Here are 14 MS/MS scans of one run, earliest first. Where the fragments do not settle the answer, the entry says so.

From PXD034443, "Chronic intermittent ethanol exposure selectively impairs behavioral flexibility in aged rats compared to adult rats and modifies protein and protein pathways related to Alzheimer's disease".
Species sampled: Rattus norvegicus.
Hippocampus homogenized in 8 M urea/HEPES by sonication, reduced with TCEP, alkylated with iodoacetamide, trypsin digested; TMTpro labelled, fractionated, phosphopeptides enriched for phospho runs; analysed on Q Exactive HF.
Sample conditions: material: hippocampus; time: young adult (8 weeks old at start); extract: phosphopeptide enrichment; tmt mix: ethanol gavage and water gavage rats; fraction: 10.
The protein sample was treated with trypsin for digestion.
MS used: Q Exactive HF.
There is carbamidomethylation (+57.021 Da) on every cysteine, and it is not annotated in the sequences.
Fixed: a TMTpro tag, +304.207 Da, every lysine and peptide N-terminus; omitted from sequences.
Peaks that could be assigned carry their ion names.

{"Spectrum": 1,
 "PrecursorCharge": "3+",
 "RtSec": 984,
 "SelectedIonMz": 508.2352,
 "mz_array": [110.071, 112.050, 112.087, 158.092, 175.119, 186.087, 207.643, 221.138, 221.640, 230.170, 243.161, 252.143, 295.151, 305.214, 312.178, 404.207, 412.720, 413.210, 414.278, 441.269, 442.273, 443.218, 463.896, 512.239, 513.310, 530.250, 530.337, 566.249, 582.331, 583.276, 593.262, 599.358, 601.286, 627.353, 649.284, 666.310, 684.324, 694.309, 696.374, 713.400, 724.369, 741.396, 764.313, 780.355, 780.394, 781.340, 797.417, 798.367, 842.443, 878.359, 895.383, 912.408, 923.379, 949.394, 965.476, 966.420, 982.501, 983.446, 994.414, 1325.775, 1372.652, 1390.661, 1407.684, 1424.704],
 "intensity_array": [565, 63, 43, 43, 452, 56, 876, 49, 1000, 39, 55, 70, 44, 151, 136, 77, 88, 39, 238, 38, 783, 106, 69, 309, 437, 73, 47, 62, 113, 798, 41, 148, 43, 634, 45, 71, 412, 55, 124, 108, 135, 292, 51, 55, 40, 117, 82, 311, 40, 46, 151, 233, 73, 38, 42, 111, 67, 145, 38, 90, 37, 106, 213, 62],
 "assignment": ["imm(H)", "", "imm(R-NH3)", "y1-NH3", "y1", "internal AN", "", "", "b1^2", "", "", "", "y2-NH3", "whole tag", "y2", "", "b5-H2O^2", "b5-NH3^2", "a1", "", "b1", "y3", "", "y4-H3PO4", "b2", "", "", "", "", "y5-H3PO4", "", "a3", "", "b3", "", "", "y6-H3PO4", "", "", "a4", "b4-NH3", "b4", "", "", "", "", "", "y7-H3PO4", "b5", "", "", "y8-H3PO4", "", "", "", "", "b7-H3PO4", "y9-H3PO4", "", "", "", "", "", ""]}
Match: HANNTAS(ph)MHR
Probability correct: 0.65
Not ruled out: HANNT(ph)ASMHR (0.35)
The peaks do not settle the modification site.

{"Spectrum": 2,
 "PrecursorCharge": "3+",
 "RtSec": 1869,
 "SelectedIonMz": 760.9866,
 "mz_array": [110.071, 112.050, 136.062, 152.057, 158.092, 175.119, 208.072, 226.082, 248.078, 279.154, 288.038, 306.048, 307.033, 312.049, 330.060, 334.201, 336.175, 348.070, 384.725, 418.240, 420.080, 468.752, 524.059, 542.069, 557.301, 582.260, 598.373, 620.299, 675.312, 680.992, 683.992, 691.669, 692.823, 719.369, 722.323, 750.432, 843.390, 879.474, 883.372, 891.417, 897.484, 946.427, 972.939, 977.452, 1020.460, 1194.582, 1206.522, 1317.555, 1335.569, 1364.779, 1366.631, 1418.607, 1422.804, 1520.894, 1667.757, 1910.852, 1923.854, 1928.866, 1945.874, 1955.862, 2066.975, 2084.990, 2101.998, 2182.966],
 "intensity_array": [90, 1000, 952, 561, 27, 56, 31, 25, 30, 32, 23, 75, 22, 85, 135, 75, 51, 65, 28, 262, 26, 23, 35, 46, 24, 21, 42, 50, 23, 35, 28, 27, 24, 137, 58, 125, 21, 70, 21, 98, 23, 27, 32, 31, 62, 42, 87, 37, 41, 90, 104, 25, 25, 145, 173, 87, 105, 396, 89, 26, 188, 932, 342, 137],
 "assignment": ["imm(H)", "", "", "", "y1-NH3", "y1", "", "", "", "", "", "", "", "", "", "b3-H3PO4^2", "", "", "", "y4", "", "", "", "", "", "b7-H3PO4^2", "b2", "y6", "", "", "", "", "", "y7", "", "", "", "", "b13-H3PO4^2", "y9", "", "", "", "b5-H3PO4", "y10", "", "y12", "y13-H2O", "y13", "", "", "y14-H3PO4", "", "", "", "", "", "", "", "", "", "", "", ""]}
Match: RHS(ph)T(ph)EGEEGDVSDVGSR
Probability correct: 0.90
Calculated monoisotopic mass: 2279.9382 Da | Explained intensity: 15% | Bonds covered: 9 of 16

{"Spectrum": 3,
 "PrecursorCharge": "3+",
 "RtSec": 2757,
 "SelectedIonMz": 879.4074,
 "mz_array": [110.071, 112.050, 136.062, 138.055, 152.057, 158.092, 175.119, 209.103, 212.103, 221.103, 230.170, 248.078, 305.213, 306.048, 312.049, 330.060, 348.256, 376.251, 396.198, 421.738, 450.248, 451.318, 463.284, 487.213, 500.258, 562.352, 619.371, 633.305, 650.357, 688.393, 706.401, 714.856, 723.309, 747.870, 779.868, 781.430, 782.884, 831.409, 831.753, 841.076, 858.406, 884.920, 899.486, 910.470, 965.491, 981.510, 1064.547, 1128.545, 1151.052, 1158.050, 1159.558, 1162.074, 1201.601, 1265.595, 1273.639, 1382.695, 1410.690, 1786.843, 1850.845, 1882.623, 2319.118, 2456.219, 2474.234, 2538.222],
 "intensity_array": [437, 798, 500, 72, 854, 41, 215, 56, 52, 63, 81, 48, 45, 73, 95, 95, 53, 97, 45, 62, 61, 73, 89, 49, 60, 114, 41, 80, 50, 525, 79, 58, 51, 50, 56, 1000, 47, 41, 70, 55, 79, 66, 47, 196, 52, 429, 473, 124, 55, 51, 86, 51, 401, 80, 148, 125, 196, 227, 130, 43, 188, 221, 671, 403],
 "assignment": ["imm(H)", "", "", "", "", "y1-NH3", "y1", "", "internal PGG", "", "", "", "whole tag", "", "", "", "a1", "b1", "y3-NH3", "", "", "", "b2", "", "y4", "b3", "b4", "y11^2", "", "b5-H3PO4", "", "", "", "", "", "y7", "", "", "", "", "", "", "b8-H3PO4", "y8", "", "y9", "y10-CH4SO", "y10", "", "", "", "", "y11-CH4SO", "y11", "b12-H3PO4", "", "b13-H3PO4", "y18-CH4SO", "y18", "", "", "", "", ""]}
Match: ASVGS(ph)PGGSSEAHM(ox)AEPALSTHR
Probability correct: 0.99
Calculated monoisotopic mass: 2635.2022 Da | Explained intensity: 49% | Bonds covered: 12 of 22

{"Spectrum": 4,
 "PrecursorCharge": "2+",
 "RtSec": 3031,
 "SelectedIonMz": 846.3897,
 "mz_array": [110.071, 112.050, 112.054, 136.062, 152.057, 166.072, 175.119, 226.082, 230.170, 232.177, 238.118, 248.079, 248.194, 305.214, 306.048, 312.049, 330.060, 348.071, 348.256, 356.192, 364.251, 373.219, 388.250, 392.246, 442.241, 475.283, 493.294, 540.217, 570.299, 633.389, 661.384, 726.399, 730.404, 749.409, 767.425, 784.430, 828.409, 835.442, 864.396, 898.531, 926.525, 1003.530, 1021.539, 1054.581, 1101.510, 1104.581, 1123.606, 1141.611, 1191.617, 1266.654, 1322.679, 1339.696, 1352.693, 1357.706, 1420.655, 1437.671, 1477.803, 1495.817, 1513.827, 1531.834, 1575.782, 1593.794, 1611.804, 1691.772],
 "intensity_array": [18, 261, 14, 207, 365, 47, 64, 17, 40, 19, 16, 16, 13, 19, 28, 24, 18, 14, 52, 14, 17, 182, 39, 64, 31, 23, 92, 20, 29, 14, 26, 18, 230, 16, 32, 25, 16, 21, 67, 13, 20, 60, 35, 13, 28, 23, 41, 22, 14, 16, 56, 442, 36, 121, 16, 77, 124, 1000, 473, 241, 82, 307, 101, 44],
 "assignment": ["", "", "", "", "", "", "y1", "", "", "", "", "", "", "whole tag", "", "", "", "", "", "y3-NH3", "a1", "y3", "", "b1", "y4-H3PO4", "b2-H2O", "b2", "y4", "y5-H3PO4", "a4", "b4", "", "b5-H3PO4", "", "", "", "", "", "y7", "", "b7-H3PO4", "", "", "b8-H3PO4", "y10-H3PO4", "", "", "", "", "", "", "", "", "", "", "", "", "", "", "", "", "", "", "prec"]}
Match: STPAS(ph)PVQS(ph)PTR
Probability correct: 0.99
Calculated monoisotopic mass: 1690.7653 Da | Explained intensity: 18% | Bonds covered: 7 of 11

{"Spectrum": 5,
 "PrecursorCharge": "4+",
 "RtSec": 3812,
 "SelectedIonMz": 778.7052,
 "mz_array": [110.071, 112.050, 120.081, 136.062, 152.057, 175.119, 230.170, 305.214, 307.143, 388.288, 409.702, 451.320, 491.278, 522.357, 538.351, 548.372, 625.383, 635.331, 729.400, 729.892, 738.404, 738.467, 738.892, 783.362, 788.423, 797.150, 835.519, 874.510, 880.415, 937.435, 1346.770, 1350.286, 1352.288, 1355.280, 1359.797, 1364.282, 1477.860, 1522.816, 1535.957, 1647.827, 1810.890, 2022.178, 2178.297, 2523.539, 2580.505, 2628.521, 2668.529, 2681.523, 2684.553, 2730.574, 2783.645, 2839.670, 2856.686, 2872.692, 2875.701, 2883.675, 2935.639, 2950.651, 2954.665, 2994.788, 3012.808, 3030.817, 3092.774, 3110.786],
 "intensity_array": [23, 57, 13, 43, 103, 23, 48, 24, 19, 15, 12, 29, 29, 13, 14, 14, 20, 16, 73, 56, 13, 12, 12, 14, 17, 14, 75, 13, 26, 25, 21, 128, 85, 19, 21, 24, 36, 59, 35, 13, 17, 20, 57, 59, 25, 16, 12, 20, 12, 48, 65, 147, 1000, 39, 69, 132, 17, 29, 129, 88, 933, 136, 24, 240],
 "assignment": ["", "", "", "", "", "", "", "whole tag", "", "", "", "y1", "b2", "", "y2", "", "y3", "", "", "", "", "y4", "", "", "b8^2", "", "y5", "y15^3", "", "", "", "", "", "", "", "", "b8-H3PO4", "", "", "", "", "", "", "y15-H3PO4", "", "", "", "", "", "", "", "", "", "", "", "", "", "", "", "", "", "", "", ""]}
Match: ADSRES(ph)LKPATKPLSSK
Probability correct: 0.50
Not ruled out: ADS(ph)RESLKPATKPLSSK (0.40)
The peaks do not settle the modification site.

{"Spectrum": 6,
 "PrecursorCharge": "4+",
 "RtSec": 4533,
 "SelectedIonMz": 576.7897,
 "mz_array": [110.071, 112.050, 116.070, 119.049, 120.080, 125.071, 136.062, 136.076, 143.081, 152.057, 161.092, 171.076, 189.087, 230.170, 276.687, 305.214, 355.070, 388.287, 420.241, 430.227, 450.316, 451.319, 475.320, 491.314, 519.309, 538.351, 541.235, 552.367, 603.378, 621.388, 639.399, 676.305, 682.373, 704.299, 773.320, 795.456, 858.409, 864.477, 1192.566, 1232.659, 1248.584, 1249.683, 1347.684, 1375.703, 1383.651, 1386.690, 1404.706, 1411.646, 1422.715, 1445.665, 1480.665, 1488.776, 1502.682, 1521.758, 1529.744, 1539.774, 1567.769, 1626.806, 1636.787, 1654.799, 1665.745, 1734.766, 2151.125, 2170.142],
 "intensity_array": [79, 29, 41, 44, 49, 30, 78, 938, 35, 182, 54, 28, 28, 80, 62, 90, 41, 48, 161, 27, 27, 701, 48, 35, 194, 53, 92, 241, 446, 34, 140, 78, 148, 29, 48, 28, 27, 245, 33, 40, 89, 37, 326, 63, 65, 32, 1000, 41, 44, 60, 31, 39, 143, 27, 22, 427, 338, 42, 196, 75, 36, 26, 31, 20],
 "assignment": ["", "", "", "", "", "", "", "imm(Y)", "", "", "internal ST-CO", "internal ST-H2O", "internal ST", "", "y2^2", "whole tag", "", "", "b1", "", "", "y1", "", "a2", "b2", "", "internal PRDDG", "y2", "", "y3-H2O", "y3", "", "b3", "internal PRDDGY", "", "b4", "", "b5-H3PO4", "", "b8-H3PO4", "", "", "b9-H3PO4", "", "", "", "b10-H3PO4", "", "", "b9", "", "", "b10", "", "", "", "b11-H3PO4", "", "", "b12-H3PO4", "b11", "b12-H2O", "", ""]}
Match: DVYLS(ph)PRDDGYSTK
Probability correct: 0.99
Calculated monoisotopic mass: 2303.1332 Da | Explained intensity: 66% | Bonds covered: 9 of 13

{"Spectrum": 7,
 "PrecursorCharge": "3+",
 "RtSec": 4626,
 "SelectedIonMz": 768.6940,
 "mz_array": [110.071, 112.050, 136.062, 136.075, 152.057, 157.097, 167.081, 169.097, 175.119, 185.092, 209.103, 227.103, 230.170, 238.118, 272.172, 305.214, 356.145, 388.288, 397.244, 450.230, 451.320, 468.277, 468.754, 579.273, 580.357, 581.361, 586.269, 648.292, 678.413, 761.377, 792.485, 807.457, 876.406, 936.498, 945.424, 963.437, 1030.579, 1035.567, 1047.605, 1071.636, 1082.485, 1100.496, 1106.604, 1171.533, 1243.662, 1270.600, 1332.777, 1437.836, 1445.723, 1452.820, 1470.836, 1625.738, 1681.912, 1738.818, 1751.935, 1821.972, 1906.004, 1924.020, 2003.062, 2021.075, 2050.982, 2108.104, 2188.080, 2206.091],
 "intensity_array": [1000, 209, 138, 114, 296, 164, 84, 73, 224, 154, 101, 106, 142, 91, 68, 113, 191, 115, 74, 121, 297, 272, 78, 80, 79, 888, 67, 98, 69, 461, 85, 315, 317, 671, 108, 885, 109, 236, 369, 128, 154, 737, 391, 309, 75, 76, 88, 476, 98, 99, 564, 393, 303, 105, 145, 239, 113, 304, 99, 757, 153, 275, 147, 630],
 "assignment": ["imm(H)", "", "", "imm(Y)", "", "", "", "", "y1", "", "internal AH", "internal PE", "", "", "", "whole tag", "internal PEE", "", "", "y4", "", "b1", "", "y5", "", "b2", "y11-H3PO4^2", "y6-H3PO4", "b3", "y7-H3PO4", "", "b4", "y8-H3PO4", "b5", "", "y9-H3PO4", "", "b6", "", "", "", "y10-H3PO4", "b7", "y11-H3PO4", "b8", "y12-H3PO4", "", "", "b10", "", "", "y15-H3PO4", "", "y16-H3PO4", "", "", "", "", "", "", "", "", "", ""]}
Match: YLPEEVAHSDIS(ph)ETSSR
Probability correct: 0.99
Calculated monoisotopic mass: 2303.0643 Da | Explained intensity: 53% | Bonds covered: 12 of 16

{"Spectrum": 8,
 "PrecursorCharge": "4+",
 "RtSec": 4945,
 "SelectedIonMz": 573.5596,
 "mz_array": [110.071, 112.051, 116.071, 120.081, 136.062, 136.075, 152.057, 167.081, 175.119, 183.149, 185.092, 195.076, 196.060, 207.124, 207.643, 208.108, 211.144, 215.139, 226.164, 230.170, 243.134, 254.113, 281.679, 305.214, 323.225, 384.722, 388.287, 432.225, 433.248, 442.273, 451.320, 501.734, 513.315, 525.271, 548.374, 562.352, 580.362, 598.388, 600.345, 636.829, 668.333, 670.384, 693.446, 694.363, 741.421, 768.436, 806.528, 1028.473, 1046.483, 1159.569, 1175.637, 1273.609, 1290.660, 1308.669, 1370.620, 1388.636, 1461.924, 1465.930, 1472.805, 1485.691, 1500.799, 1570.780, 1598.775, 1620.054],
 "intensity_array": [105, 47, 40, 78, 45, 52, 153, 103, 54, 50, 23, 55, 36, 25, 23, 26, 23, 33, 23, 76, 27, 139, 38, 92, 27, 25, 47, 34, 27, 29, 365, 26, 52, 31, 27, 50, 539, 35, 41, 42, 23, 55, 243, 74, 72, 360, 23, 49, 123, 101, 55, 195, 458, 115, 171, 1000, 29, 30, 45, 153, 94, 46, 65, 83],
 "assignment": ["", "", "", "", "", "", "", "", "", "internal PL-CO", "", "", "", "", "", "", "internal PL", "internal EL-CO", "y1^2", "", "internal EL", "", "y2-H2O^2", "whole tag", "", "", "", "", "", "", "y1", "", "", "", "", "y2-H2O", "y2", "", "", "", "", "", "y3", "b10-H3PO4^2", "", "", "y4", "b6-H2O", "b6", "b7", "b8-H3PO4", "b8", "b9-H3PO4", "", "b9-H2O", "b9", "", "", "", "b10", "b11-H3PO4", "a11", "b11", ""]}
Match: SRS(ph)TTELNDPLIEK
Probability correct: 0.45
Not ruled out: SRST(ph)TELNDPLIEK (0.40); SRSTT(ph)ELNDPLIEK (0.10); S(ph)RSTTELNDPLIEK (0.05)
The peaks do not settle the modification site.

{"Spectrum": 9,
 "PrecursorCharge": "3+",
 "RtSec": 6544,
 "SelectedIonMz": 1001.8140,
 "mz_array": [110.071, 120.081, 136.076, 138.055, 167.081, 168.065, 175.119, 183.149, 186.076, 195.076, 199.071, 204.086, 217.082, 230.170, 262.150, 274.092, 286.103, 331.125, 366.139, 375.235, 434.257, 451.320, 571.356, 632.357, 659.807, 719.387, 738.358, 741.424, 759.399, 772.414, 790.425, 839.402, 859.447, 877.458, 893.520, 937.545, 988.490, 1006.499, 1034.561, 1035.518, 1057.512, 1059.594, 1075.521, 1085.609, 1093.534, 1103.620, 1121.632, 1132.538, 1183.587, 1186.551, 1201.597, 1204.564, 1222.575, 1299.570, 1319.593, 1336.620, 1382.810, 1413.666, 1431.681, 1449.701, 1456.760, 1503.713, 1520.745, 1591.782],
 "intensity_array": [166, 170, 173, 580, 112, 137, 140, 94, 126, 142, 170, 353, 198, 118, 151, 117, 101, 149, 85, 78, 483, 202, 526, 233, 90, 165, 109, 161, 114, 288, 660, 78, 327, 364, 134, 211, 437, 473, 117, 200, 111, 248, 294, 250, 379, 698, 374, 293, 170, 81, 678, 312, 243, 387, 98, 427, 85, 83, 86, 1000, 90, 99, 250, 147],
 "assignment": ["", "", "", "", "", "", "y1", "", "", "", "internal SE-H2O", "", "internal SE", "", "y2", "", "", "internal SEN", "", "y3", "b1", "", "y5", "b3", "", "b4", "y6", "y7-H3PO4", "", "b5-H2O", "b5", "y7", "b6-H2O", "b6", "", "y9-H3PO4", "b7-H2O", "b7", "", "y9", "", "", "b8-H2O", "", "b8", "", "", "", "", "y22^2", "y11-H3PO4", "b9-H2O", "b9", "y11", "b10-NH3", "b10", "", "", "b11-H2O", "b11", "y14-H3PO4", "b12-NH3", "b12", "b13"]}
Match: EPTSASESENIAAIPS(ph)PVTS(ph)PVLSR
Probability correct: 0.90
Not ruled out: EPTSASESENIAAIPS(ph)PVT(ph)SPVLSR (0.05)
The peaks do not settle the modification site.
Calculated monoisotopic mass: 3002.4211 Da | Explained intensity: 65% | Bonds covered: 20 of 24

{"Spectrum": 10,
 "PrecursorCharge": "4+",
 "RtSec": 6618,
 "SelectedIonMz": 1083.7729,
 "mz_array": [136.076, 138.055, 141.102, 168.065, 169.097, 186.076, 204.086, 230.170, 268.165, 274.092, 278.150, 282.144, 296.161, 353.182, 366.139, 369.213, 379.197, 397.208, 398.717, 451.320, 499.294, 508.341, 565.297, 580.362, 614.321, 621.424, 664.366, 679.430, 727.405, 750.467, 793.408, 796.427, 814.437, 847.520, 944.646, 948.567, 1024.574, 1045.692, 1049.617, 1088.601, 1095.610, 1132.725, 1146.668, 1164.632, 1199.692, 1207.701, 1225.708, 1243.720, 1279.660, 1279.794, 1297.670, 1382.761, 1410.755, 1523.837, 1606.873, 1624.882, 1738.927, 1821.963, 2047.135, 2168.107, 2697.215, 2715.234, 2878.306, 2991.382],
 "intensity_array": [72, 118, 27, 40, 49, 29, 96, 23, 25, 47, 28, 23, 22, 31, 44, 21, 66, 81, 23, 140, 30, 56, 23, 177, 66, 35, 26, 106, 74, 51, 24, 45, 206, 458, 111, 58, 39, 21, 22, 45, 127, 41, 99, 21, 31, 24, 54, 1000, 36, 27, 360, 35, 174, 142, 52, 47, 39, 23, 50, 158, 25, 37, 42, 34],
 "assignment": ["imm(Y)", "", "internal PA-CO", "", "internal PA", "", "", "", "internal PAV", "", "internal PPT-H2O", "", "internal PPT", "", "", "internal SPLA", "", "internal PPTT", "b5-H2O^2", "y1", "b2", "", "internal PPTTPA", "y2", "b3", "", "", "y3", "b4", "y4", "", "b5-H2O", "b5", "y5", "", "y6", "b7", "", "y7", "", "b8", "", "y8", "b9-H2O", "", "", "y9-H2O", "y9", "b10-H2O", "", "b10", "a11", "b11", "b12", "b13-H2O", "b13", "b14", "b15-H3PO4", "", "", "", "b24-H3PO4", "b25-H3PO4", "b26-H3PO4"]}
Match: GHDLSPLASDILTNT(ph)SGSMDEGDDYLPPTTPAVEK
Probability correct: 0.35
Not ruled out: GHDLSPLASDILTNTS(ph)GSMDEGDDYLPPTTPAVEK (0.35); GHDLSPLASDILTNTSGS(ph)MDEGDDYLPPTTPAVEK (0.30)
The peaks do not settle the modification site.

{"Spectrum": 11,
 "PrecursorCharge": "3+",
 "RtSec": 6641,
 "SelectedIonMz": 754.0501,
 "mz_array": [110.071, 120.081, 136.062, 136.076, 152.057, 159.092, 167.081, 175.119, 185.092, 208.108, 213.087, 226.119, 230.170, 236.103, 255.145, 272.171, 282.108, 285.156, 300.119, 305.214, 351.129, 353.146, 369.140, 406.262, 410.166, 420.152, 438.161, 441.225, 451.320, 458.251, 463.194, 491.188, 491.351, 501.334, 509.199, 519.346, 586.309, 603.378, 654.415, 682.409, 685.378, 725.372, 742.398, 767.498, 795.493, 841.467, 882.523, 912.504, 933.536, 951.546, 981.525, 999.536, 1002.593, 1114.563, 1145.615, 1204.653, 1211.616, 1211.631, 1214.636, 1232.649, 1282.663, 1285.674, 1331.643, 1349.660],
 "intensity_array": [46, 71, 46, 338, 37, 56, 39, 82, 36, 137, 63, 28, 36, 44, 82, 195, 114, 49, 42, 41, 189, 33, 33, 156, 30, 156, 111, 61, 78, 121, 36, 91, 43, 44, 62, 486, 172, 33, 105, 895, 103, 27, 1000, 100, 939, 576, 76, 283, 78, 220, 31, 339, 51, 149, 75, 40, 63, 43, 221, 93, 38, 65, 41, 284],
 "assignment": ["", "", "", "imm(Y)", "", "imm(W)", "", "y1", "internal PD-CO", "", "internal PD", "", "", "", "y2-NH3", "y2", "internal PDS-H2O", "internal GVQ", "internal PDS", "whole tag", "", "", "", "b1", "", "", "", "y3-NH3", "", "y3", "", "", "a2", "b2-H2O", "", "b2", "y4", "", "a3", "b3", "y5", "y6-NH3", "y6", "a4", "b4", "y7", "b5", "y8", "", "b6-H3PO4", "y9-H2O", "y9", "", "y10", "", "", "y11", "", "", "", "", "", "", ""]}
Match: TIYLSS(ph)PDSAVGVQWPR
Probability correct: 0.98
Calculated monoisotopic mass: 2259.1261 Da | Explained intensity: 75% | Bonds covered: 16 of 16

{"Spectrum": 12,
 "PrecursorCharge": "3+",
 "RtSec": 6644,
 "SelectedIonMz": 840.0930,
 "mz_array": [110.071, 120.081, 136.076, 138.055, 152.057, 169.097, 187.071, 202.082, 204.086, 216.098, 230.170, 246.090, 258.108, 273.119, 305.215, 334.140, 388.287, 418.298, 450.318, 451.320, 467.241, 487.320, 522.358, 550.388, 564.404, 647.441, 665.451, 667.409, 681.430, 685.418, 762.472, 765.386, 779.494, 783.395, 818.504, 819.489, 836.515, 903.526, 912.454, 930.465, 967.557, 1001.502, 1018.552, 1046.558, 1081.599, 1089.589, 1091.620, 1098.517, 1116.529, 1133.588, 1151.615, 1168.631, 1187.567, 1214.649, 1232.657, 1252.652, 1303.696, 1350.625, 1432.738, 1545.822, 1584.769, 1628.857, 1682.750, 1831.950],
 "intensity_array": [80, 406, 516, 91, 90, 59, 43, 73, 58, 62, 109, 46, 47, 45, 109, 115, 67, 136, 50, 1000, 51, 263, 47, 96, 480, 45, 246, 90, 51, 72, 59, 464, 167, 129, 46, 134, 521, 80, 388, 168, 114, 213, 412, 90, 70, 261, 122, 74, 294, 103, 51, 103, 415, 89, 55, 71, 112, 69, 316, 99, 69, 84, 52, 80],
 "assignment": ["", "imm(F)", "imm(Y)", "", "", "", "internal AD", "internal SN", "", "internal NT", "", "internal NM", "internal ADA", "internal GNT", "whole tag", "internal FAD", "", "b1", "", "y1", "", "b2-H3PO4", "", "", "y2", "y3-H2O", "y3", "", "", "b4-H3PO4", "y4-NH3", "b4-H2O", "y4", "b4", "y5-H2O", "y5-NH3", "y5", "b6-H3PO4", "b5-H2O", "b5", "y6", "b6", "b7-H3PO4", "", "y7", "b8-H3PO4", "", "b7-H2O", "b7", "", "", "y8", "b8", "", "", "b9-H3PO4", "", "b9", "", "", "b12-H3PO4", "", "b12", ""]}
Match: IS(ph)PTFADAYSNMGNTLK
Probability correct: 0.99
Calculated monoisotopic mass: 2517.2472 Da | Explained intensity: 79% | Bonds covered: 14 of 16

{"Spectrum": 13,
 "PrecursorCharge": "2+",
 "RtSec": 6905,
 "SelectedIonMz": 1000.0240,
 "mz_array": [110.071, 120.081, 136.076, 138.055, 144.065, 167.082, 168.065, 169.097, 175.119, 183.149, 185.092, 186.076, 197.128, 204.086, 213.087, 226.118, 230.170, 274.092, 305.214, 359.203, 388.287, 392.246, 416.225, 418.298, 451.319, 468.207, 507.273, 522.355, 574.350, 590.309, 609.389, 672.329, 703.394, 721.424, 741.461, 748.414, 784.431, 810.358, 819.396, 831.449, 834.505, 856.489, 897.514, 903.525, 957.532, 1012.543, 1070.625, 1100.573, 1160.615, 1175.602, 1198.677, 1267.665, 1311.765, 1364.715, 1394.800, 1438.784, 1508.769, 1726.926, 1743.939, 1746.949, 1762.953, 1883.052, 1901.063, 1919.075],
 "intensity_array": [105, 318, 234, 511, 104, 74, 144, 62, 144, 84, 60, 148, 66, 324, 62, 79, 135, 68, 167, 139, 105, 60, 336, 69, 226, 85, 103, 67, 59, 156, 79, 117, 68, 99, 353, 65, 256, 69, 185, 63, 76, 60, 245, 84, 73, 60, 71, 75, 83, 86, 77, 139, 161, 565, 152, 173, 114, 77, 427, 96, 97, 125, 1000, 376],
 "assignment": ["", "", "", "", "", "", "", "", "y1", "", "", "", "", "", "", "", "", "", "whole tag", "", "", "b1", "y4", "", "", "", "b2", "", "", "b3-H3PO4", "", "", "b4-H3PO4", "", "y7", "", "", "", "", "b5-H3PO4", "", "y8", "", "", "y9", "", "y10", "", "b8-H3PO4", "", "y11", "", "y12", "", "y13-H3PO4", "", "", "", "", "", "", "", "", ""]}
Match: SDT(ph)LQITDLLVPGSR
Probability correct: 0.98
Calculated monoisotopic mass: 1998.0359 Da | Explained intensity: 21% | Bonds covered: 10 of 14

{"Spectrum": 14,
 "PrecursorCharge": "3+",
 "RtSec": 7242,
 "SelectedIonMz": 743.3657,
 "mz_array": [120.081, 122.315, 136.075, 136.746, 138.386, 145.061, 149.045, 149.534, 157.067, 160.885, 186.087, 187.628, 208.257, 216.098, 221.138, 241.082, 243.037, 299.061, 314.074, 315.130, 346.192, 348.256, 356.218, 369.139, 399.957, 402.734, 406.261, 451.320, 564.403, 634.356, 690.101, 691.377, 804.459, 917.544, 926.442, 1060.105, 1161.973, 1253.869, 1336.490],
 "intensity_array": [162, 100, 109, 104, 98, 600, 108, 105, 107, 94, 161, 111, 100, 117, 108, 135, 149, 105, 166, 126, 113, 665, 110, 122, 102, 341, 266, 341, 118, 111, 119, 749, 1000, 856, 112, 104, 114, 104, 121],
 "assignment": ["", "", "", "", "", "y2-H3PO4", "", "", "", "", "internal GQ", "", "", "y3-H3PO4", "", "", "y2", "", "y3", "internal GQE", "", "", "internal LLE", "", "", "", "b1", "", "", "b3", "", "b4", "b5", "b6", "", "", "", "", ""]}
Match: TPMGLLLEALGQEQEAGS(ph)
Probability correct: 0.90
Calculated monoisotopic mass: 2227.0768 Da | Explained intensity: 52% | Bonds covered: 7 of 17